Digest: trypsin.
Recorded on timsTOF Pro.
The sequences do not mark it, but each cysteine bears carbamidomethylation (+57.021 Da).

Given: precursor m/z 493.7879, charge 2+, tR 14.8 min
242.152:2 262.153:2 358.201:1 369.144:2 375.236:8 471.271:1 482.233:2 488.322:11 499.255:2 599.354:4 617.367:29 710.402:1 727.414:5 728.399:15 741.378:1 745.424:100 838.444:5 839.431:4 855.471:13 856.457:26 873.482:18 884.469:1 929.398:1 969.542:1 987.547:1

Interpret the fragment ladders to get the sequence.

Precursor m/z = 493.7879, charge = 2+, neutral mass = 985.561 Da.

Stepping through the y ions from the C-terminus, beginning from water plus a proton (19.018):
y2 262.153: +243.135 = possibly D + K, or R + S
y3 375.236: +113.083 = L/I
y4 488.322: +113.086 = L/I
y5 617.367: +129.045 = E
y6 745.424: +128.057 = Q
y7 873.482: +128.058 = Q
Difference between MH+ and the last y ion: 113.09 = L/I

In the b series, reading runs from the N-terminus and begins at a proton (1.007):
b2 242.152: +241.145 = possibly L/I + Q
b4 499.255: +257.103 = possibly A + W, or C(+57.02) + P, or E + Q

So far the sequence reads LQQELL<gap 243.135>, with masses in place of the unread parts. L is written for L/I.

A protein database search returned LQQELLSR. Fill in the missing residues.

Gap 243.135 -> SR (243.133)
Peptide mass: 985.556 Da (calculated).

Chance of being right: 99%
Explained peaks: 242.152 b2, 262.153 y2, 375.236 y3, 482.233 b4-NH3, 488.322 y4, 499.255 b4, 599.354 y5-H2O, 617.367 y5, 727.414 y6-H2O, 728.399 y6-NH3, 745.424 y6, 855.471 y7-H2O, 856.457 y7-NH3, 873.482 y7